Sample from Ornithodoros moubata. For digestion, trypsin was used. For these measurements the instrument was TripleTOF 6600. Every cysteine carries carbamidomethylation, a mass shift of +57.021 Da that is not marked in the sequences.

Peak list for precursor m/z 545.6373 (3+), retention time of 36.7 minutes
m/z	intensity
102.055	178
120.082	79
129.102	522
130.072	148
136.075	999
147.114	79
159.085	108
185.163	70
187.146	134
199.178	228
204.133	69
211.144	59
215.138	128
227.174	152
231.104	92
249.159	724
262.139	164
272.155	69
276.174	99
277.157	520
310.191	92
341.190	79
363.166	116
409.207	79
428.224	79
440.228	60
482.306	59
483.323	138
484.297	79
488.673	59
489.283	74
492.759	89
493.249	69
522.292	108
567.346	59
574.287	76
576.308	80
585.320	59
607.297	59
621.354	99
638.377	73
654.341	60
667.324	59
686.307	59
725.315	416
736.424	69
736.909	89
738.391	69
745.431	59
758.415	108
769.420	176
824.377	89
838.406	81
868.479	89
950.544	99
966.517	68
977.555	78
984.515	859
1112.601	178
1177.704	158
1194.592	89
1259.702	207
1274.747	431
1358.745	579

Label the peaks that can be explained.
{"136.075": "imm. Y", "984.515": "y8", "249.159": "a2", "1358.745": "y11", "129.102": "y1-H2O", "277.157": "b2", "1259.702": "y10", "1112.601": "y9", "102.055": "imm. E", "262.139": "y2", "522.292": "y4", "758.415": "y6", "621.354": "y5", "492.759": "y8++", "409.207": "y3", "120.082": "imm. F", "147.114": "y1", "736.424": "y12++", "966.517": "y8-H2O"}

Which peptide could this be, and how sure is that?
YLVFKPEHVLFDK - 99%

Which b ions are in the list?
b2.

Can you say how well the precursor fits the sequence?
That is an error of +2.0 ppm, since the calculated m/z is 545.6362.